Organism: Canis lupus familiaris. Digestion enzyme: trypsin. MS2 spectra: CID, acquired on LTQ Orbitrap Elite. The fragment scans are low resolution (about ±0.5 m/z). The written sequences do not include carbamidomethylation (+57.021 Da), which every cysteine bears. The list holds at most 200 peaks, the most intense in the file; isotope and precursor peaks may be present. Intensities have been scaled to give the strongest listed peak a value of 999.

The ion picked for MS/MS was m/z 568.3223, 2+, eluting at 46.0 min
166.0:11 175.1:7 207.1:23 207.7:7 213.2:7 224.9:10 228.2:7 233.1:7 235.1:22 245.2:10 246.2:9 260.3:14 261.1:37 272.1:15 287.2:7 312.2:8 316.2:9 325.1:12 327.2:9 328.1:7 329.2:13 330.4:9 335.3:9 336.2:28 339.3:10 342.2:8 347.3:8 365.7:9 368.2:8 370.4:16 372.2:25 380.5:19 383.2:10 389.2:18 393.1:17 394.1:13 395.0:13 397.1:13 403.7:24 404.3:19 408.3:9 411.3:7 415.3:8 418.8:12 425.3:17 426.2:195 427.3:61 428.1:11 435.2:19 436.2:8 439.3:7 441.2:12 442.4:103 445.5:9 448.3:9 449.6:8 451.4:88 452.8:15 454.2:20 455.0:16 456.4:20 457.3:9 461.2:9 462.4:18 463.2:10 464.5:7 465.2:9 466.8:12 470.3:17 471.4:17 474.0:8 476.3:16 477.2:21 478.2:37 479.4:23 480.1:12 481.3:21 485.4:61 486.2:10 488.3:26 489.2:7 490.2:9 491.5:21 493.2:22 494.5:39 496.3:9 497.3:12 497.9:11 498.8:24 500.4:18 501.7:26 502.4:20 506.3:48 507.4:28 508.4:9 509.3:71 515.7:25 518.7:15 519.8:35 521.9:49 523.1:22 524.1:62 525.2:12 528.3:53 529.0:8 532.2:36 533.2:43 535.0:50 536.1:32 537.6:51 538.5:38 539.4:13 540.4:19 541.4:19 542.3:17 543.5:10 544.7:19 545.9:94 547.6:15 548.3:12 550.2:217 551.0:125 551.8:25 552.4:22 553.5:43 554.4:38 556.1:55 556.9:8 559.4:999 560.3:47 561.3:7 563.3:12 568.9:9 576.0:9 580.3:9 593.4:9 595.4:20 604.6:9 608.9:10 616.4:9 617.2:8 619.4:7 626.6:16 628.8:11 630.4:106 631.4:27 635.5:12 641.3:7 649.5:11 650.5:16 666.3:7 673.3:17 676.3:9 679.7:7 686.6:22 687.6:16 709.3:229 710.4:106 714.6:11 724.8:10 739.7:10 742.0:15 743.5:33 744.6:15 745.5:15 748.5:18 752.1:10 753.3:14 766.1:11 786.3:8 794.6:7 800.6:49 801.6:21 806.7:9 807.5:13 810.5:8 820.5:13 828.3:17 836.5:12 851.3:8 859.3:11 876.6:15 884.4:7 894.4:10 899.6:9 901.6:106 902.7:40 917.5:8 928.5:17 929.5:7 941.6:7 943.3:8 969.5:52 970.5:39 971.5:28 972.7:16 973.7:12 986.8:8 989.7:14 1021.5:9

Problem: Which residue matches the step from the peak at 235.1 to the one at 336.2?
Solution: The gap amounts to 101.1; the matching residue is threonine (T) at residue mass 101.0.

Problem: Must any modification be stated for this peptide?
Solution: No modification to report.

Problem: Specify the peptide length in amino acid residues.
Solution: 10 residues in total.

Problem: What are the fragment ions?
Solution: y5+ = 630.4 | y6+ = 743.5 | y7+ = 800.6 | y8+ = 901.6 | y8++ = 451.4 | b2+ = 235.1 | b3+ = 336.2 | b5+ = 506.3 | y8-H2O++ = 442.4 | b5-H2O+ = 488.3 | a2+ = 207.1 | p-H2O++ = 559.4 | b5-H2O+ isotope = 489.2 | y5+ isotope = 631.4 | y6+ isotope = 744.6 | y7+ isotope = 801.6 | y8+ isotope = 902.7

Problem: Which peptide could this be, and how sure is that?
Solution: YATGIEIQLK
Est. probability: 99%

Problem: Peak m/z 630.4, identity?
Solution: The ion observed at m/z 630.4 is y5+. It represents the last 5 residues (EIQLK), charge 1+.